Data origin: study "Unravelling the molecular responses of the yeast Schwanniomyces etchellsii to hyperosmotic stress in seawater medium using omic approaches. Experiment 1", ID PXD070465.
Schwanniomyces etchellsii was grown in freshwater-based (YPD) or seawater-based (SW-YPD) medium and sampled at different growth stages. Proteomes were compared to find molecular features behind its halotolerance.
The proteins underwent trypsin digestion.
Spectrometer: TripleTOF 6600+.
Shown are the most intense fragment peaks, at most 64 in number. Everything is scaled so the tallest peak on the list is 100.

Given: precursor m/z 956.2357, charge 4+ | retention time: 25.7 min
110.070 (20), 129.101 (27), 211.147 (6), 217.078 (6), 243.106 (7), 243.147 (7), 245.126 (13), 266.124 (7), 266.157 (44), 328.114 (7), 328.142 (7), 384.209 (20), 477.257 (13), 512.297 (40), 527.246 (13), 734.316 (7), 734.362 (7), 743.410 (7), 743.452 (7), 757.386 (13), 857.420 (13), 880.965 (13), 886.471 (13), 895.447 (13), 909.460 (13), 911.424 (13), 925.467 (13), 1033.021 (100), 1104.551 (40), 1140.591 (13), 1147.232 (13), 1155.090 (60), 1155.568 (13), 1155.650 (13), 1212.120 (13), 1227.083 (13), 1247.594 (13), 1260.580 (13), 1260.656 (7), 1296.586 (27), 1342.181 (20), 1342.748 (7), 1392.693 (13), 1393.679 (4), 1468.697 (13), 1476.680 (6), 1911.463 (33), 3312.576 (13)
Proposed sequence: FVHKPEDGKTPYNPFPSYNFTGELRPAYPLSPR [60%] / other [40%]
Precursor neutral mass: 3820.914 Da
Annotation:
110.070 20 imm. H
129.101 27 ?
211.147 6 ?
217.078 6 ?
243.106 7 ?
243.147 7 ?
245.126 13 ?
266.124 7 ?
266.157 44 ?
328.114 7 ?
328.142 7 ?
384.209 20 b(3)
477.257 13 ?
512.297 40 b(4)
527.246 13 internal PEDGK
734.316 7 ?
734.362 7 ?
743.410 7 ?
743.452 7 ?
757.386 13 b(13)(2+)
857.420 13 ?
880.965 13 ?
886.471 13 ?
895.447 13 ?
909.460 13 ?
911.424 13 ?
925.467 13 ?
1033.021 100 y(18)(2+)
1104.551 40 ?
1140.591 13 ?
1147.232 13 ?
1155.090 60 y(20)(2+)
1155.568 13 ?
1155.650 13 ?
1212.120 13 y(21)(2+)
1227.083 13 ?
1247.594 13 ?
1260.580 13 ?
1260.656 7 ?
1296.586 27 ?
1342.181 20 y(23)(2+)
1342.748 7 ?
1392.693 13 y(24)(2+)
1393.679 4 ?
1468.697 13 ?
1476.680 6 ?
1911.463 33 prec(2+)
3312.576 13 ?